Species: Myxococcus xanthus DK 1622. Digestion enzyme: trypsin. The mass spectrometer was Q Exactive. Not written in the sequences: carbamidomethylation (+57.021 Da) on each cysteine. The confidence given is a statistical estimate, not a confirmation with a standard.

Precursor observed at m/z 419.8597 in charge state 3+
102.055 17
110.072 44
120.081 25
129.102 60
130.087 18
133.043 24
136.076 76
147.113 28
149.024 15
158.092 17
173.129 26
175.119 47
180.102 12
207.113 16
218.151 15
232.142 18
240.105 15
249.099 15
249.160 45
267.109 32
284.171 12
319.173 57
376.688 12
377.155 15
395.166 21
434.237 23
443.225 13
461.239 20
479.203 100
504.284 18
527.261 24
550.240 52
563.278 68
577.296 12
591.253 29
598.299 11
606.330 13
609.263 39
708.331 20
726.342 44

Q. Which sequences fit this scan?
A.
  EHQVDVACSGR [confident, 99%]

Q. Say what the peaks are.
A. a1 102.055, imm H 110.072, imm C(cam) 133.043, y1-NH3 158.092, y1 175.119, y2 232.142, y4²⁺ 240.105, b2-H2O 249.099, b2 267.109, y3 319.173, b3-H2O 377.155, b3 395.166, y4 479.203, y5 550.240, b5-H2O 591.253, b5 609.263, b6 708.331

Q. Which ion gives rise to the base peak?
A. The signal at m/z 479.203 is annotated y4: the last 4 residues (CSGR), charge 1+.

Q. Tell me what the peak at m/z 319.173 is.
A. The peak at m/z 319.173 is the ion y3, which here means the last 3 residues (SGR), charge 1+.